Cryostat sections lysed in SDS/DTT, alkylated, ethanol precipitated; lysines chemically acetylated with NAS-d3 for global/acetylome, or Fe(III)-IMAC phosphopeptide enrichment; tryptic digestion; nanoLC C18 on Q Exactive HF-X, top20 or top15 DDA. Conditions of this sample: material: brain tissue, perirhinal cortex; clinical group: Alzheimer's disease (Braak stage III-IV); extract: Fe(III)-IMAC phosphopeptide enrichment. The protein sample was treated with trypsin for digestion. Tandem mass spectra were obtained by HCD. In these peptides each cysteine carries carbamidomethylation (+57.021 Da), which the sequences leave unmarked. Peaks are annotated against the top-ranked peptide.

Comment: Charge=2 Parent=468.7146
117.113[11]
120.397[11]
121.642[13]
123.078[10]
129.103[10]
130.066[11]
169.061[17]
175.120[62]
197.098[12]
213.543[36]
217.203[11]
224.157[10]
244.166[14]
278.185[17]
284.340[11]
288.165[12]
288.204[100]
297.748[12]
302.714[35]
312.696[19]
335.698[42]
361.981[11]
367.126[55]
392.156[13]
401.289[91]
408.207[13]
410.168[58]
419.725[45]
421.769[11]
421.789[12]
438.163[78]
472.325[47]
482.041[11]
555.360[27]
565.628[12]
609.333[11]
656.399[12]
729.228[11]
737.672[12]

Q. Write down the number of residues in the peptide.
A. A total of 8 residues.

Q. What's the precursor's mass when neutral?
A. Result 935.415 Da; calc: (m/z − 1.00728) × 2.

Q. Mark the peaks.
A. 288.204 (y2), 401.289 (y3), 438.163 (b5-H3PO4), 175.120 (y1), 367.126 (b4-H3PO4), 472.325 (y4), 419.725 (precursor-H3PO4++), 335.698 (y6-H3PO4++), 555.360 (y5-H3PO4), 278.185 (y5-H3PO4++), 169.061 (b2)

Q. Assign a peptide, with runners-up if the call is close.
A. (pyro)-QGDT(ph)AILR, 0.99

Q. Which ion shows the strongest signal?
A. The ion y2 gives the peak at m/z 288.204; it corresponds to the last 2 residues (LR), charge 1+.